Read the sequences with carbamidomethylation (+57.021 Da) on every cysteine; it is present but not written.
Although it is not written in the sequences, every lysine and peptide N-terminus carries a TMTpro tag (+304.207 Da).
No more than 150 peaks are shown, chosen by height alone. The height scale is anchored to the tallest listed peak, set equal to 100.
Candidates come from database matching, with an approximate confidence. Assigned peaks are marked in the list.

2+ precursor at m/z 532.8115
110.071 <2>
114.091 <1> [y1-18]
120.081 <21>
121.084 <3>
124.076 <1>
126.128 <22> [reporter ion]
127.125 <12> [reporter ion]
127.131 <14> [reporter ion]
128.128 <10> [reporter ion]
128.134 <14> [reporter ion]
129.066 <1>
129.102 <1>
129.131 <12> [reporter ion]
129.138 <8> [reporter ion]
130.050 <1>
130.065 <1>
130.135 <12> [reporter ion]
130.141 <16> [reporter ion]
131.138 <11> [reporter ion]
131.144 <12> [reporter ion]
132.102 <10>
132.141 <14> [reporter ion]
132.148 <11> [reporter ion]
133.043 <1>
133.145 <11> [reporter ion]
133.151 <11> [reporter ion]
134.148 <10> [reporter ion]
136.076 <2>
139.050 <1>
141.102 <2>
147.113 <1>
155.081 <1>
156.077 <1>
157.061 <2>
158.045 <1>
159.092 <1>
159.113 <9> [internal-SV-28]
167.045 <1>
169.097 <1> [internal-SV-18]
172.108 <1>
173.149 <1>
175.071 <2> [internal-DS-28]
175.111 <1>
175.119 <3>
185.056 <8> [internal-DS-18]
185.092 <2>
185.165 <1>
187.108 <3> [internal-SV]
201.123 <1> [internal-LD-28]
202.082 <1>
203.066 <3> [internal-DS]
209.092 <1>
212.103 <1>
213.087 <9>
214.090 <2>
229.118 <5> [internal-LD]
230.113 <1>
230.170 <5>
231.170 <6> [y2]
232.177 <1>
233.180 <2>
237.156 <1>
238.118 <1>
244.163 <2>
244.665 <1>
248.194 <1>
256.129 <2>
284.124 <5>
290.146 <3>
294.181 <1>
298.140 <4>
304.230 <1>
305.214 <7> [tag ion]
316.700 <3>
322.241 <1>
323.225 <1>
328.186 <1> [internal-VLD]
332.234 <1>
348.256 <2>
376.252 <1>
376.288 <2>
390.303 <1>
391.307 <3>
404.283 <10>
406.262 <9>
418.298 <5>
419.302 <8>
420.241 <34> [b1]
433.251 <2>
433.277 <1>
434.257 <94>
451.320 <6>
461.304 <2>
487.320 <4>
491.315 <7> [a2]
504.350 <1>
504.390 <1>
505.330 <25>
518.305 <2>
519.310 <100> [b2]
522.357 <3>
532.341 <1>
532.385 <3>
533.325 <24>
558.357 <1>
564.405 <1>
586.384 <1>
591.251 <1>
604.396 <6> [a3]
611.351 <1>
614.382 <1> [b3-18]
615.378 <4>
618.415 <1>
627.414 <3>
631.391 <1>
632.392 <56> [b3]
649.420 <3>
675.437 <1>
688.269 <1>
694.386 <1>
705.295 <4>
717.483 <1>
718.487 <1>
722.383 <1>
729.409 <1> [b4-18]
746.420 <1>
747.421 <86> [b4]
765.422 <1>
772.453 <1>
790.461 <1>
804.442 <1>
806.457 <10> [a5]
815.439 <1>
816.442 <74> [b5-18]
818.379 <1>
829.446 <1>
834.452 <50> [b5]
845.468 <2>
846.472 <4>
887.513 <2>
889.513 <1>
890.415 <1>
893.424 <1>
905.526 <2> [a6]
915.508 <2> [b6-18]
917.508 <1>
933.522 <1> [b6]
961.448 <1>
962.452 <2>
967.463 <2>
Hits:
1. DVLDSVL: confident
Mods: only the fixed ones
Chemical formula: C41[13C]7H82N8[15N]2O16
Precursor error: -0.1 ppm
Bond coverage: 6 of 6
Protein's organism: Homo sapiens
Precursor neutral mass: 1063.608 Da

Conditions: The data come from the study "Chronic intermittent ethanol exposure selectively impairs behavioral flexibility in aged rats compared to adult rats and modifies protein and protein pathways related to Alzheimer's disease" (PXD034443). The material is from Rattus norvegicus. Experimental condition: material: hippocampus; time: young adult (8 weeks old at start); tmt mix: ethanol gavage and water gavage rats; fraction: 17. The sample was digested using trypsin. Spectrometer: Q Exactive HF.